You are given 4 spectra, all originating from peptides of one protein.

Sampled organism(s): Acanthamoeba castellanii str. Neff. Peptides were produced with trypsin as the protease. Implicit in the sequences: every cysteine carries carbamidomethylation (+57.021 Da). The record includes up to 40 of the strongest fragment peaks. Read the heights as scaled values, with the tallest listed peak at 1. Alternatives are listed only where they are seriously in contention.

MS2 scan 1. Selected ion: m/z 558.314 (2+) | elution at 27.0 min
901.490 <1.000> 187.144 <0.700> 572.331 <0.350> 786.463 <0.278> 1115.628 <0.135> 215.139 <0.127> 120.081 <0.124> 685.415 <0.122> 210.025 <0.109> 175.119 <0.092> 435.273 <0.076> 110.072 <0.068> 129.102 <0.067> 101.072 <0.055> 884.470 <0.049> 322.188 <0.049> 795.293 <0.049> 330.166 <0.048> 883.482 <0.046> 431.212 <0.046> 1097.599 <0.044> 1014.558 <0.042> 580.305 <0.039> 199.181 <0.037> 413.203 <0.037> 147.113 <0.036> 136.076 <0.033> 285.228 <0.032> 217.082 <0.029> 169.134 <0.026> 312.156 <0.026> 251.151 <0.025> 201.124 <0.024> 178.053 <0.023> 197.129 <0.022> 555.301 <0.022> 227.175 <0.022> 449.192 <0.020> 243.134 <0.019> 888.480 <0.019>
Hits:
1. TIDTIHLFR: confident
Peak labels:
110.072  imm H
120.081  imm F
175.119  y1
187.144  a2
197.129  b2-H2O
215.139  b2
217.082  internal-DT
251.151  internal-IH
312.156  b3-H2O
322.188  y2
330.166  b3
413.203  b4-H2O
431.212  b4
435.273  y3
555.301  y4-NH3
572.331  y4
685.415  y5
786.463  y6
883.482  y7-H2O
884.470  y7-NH3
901.490  y7
1115.628  precursor

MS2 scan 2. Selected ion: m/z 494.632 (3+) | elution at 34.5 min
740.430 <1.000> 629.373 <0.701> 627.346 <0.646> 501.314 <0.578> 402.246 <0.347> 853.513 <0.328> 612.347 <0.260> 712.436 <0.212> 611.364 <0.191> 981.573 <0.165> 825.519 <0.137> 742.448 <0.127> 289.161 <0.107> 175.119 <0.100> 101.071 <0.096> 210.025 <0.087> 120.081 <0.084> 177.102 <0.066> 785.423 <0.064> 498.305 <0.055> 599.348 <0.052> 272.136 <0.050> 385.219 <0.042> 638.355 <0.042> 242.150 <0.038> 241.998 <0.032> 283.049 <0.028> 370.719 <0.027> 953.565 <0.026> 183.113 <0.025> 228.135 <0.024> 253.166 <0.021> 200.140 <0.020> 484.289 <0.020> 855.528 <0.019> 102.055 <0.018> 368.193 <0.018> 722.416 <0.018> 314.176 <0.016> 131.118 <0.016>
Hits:
1. LRVEELLQVLNR: confident
Peak labels:
101.071  imm Q
102.055  imm E
175.119  y1
200.140  internal-QV-CO
228.135  internal-QV
242.150  internal-LQ
253.166  b2-NH3
272.136  y2-NH3
289.161  y2
314.176  b5 2+
370.719  b6 2+
385.219  y3-NH3
402.246  y3
484.289  y4-NH3
498.305  b4
501.314  y4
599.348  a5
612.347  y5-NH3
627.346  b5
629.373  y5
712.436  a6
722.416  b6-H2O
740.430  b6
825.519  a7
853.513  b7
981.573  b8

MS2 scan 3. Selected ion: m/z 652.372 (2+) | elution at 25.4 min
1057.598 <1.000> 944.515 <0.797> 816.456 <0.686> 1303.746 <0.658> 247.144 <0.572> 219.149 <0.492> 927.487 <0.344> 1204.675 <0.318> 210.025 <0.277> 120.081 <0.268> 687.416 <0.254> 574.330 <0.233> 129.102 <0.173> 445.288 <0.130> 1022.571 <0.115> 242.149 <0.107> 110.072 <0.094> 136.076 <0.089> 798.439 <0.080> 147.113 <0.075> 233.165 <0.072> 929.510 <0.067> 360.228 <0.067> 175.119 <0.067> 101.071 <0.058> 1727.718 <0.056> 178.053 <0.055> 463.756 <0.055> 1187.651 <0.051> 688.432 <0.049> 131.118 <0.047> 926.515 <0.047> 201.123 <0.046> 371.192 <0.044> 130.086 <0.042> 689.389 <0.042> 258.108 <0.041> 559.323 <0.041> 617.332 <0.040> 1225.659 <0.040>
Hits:
1. VFLQELEAARK: confident
Peak labels:
101.071  imm Q
120.081  imm F
129.102  y1-H2O
130.086  y1-NH3
147.113  y1
219.149  a2
242.149  internal-LQ
247.144  b2
258.108  internal-QE
360.228  b3
371.192  internal-LQE
445.288  y4
463.756  y8-H2O 2+
574.330  y5
617.332  b5
687.416  y6
798.439  y7-H2O
816.456  y7
927.487  y8-NH3
944.515  y8
1057.598  y9
1187.651  y10-NH3
1204.675  y10

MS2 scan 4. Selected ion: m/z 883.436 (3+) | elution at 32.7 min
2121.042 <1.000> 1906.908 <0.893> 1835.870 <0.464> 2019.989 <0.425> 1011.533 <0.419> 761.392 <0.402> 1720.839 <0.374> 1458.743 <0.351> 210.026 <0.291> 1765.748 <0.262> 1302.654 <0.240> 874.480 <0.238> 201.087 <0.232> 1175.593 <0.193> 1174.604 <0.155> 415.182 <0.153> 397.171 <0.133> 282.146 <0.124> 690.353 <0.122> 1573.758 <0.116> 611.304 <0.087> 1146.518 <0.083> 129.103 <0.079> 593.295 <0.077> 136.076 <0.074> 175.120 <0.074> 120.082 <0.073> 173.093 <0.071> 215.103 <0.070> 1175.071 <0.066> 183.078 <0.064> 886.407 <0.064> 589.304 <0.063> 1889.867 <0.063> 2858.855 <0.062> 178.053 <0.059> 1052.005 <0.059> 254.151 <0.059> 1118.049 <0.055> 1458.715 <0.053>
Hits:
1. EAVDITLADFDGVQYHIATNATQR: confident
Peak labels:
120.082  imm F
136.076  imm Y
173.093  a2
175.120  y1
183.078  b2-H2O
201.087  b2
215.103  internal-VD
282.146  b3-H2O
397.171  b4-H2O
415.182  b4
589.304  y5
611.304  b6-H2O
690.353  y6
761.392  y7
874.480  y8
1011.533  y9
1174.604  y10
1175.071  y21 2+
1302.654  y11
1458.743  y13
1573.758  y14
1720.839  y15
1835.870  y16
1889.867  y17-NH3
1906.908  y17
2019.989  y18
2121.042  y19

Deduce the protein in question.
Arp2/3 complex 34 kDa subunit (ACA1_066000, L8GWZ2).

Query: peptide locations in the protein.
EAVDITLADFDGVQYHIATNATQR (25-48), VFLQELEAARK (172-182), TIDTIHLFR (233-241), LRVEELLQVLNR (261-272).

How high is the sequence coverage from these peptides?
Coverage = 56/293 residues = 19%.